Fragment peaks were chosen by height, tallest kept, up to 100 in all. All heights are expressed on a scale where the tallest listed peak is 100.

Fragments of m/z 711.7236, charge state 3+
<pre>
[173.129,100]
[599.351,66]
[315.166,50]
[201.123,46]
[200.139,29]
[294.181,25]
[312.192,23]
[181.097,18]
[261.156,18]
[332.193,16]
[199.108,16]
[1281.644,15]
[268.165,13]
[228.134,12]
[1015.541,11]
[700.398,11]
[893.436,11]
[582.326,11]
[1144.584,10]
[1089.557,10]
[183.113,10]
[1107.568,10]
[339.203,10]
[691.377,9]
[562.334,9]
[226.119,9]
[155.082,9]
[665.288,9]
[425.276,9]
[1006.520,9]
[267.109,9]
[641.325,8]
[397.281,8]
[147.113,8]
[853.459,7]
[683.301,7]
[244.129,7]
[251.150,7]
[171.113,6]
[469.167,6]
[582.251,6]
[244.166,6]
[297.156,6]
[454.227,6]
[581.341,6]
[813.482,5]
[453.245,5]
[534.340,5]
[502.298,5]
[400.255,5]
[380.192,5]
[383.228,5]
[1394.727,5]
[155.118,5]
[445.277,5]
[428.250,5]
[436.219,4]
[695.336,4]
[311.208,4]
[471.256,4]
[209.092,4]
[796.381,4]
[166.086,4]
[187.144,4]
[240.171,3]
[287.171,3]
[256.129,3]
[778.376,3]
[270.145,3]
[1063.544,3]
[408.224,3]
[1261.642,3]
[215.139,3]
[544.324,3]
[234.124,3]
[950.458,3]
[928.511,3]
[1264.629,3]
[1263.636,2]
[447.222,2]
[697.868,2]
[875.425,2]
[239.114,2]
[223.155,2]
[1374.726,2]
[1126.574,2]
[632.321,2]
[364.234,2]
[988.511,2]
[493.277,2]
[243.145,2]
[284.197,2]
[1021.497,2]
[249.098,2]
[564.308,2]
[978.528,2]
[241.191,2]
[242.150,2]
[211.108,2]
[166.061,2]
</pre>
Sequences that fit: {"SLNIPTIIHESDLTPGLANK": "very high, 99%"}
Mods: none
Chemical formula: C94H157N25O31
Calculated monoisotopic mass: 2132.1477 Da
Intensity explained: 79%
Bonds covered: 16 of 19
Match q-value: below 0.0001
From protein: UDP-N-acetylglucosamine--N-acetylmuramyl-(pentapeptide) pyrophosphoryl-undecaprenol N-acetylglucosamine transferase (murG, P65481)
Precursor neutral mass: 2132.149 Da
Residues the ladder does not order: S1-L2, P5-I7
Assignments:
- 147.113: y1
- 261.156: y2
- 332.193: y3
- 445.277: y4
- 502.298: y5
- 599.351: y6
- 700.398: y7
- 813.482: y8
- 928.511: y9
- 1015.541: y10
- 1144.584: y11
- 1281.644: y12
- 641.325: y12++
- 1394.727: y13
- 697.868: y13++
- 853.459: y16++
- 201.123: b2
- 315.166: b3
- 428.250: b4
- 243.145: y2-H2O
- 244.129: y2-NH3
- 582.326: y6-NH3
- 1126.574: y11-H2O
- 1263.636: y12-H2O
- 632.321: y12-H2O++
- 183.113: b2-H2O
- 297.156: b3-H2O
- 173.129: a2
- 287.171: a3
- 400.255: a4
- 155.082: internal PG
- 171.113: internal GL
- 181.097: internal PT-H2O
- 187.144: internal TI-CO
- 199.108: internal PT
- 200.139: internal LN-CO
- 215.139: internal TI
- 223.155: internal IH-CO
- 228.134: internal LN
- 239.114: internal HE-CO
- 242.150: internal GLA
- 249.098: internal HE-H2O
- 251.150: internal IH
- 256.129: internal TPG
- 267.109: internal HE
- 268.165: internal PGL
- 294.181: internal IPT-H2O
- 312.192: internal IPT
- 339.203: internal PGLA
- 364.234: internal IIH
- 380.192: internal IHE
- 425.276: internal IPTI
- 453.245: internal PGLAN
- 469.167: internal HESD
- 493.277: internal IIHE
- 562.334: internal PTIIH
- 691.377: internal PTIIHE
- 1264.629: y12-H2O iso1

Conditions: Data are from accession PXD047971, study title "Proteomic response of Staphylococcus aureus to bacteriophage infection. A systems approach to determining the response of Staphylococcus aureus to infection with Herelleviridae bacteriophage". This sample is of Staphylococcus aureus origin. The sample: strain: SA191REV (sequence type 239); material: cells; medium: LB. The proteins underwent trypsin digestion. Tandem mass spectra were obtained on Q Exactive HF.